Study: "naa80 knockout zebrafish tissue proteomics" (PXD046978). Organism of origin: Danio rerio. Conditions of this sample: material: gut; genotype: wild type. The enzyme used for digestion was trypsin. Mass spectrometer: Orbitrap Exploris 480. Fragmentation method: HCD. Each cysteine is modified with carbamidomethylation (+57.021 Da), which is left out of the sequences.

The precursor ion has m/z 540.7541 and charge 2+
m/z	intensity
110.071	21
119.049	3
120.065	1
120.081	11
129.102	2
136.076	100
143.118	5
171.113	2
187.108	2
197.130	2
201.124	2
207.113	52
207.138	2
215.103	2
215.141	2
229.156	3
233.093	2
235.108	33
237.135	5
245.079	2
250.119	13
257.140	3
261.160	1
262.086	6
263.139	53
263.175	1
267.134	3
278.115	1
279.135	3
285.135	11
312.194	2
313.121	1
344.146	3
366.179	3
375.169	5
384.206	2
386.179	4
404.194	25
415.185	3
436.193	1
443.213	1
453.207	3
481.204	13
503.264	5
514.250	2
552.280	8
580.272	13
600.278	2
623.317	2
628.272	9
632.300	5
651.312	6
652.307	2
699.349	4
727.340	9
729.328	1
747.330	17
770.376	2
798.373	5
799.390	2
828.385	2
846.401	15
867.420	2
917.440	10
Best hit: YAVDEVHFT, probability 0.99
Modified residues: none; Elemental formula: C50H69N11O16; Calculated monoisotopic mass: 1079.4924 Da; Precursor error: +1.2 ppm; Matched intensity: 67%; Backbone bonds with an ion: 8 of 8; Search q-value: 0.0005
Labelled peaks: imm(H) at 110.07; y1 at 120.07; imm(F) at 120.08; imm(Y) at 136.08; int AV-28 at 143.12; int AV at 171.11; int VD-28 at 187.11; a2 at 207.11; int VD at 215.10; b2 at 235.11; int VH at 237.14; int DE at 245.08; int HF-28 at 257.14; y2 at 267.13; int HF at 285.14; int VDE at 344.15; int EVH at 366.18; int VHF at 384.21; y3-18 at 386.18; y3 at 404.19; int AVDE at 415.19; int VDEV at 443.21; int DEVH at 481.20; y4 at 503.26; y5 at 632.30; y6-18 at 729.33; y6 at 747.33; y7-18 at 828.39; y7 at 846.40; y8 at 917.44